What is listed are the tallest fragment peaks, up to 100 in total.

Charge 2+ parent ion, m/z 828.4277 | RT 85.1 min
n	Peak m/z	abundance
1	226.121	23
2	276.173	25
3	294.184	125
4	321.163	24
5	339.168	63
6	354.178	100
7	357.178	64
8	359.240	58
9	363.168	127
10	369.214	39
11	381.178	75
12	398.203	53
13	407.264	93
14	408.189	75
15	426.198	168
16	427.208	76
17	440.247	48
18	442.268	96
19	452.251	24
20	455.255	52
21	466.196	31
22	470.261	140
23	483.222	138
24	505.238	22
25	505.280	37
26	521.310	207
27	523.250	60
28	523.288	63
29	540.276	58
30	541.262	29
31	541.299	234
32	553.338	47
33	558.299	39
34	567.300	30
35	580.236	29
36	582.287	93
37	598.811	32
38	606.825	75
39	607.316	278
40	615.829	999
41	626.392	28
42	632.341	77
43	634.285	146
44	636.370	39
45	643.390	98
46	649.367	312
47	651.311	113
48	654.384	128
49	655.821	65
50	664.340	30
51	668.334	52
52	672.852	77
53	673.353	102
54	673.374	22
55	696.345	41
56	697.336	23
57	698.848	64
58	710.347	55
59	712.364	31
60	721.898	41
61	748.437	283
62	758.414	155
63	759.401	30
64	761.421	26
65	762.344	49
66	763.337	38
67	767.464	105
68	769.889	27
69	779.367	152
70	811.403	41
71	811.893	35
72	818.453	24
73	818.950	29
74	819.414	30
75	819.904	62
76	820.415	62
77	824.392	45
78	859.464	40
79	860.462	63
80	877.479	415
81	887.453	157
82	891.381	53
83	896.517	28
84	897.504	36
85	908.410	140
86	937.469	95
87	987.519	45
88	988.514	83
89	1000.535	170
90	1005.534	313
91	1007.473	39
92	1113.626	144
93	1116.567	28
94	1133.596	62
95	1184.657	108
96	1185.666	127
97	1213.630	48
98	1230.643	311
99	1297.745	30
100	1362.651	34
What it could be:
#1 [Gln->pyro-Glu]-QLSNPQQEVQNIFK [0.99]
PTMs: cyclisation to pyroglutamate on the N-terminus | Elemental formula: C73H114N20O24 | Theoretical neutral mass: 1654.8315 Da | Mass error: +5.7 ppm | Explained intensity: 63% | Bonds covered: 10 of 13 | Taxon: Homo sapiens | Order taken from the database: Q1-S3, F13-K14
Annotation:
| m/z | ion |
|---|---|
| 276.173 | y2-H2O |
| 294.184 | y2 |
| 339.168 | internal QEV-H2O |
| 354.178 | internal PQQ |
| 357.178 | internal QEV |
| 398.203 | a4 |
| 407.264 | y3 |
| 408.189 | b4-H2O |
| 426.198 | b4 |
| 483.222 | internal PQQE |
| 505.238 | b5-H2O |
| 521.310 | y4 |
| 523.250 | b5 |
| 558.299 | y9-H2O++ |
| 567.300 | y9++ |
| 582.287 | internal PQQEV |
| 606.825 | y10-H2O++ |
| 607.316 | y10-NH3++ |
| 615.829 | y10++ |
| 632.341 | y5-NH3 |
| 634.285 | b6-NH3 |
| 649.367 | y5 |
| 651.311 | b6 |
| 664.340 | y11-NH3++ |
| 672.852 | y11++ |
| 673.353 | y11++ isotope |
| 710.347 | internal PQQEVQ |
| 748.437 | y6 |
| 762.344 | b7-NH3 |
| 779.367 | b7 |
| 819.414 | prec-H2O++ |
| 819.904 | prec-NH3++ |
| 859.464 | y7-H2O |
| 860.462 | y7-NH3 |
| 877.479 | y7 |
| 891.381 | b8-NH3 |
| 908.410 | b8 |
| 987.519 | y8-H2O |
| 988.514 | y8-NH3 |
| 1005.534 | y8 |
| 1007.473 | b9 |
| 1116.567 | y9-NH3 |
| 1133.596 | y9 |
| 1213.630 | y10-NH3 |
| 1230.643 | y10 |
| 1362.651 | b12 |

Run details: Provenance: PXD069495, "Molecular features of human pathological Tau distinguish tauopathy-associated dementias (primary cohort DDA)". Species: Homo sapiens. The sample: material: cerebral cortex; clinical group: chronic traumatic encephalopathy; extract: sarkosyl-insoluble fraction. The peptides result from digestion with trypsin. Run on timsTOF Pro.